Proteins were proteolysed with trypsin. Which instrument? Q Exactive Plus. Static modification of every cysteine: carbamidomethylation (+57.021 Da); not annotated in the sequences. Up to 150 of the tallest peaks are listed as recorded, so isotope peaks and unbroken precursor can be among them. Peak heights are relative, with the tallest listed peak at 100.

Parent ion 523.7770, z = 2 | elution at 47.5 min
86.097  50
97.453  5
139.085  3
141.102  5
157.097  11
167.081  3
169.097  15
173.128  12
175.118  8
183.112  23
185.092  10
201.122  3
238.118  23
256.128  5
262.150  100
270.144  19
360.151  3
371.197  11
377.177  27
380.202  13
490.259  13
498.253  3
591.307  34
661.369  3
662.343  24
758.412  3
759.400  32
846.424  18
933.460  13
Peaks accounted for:
- imm L/I, 86.097
- int PA-28, 141.102
- int SP-28, 157.097
- int SP-18, 167.081
- int PA, 169.097
- a(2), 173.128
- y(1), 175.118
- b(2)-18, 183.112
- int SP, 185.092
- b(2), 201.122
- int SPA-18, 238.118
- int SPA, 256.128
- y(2), 262.150
- b(3)-18, 270.144
- y(3)-17, 360.151
- y(7)-18^2, 371.197
- y(3), 377.177
- y(7)^2, 380.202
- y(4), 490.259
- int PATLN[Deamidated], 498.253
- y(5), 591.307
- y(6), 662.343
- y(7), 759.400
- y(8), 846.424
- y(9), 933.460
Leading candidate: LSSPATLN[Deamidated]SR [0.99]
Modifications: deamidation on N8; Elemental formula: C43H75N13O17; Theoretical neutral mass: 1045.5404 Da; Precursor mass error: -0.9 ppm; Share of listed intensity explained: 97%; Bonds covered: 9 of 9; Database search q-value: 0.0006; Measured neutral mass: 1045.539 Da; Order not fixed by the main ion series: none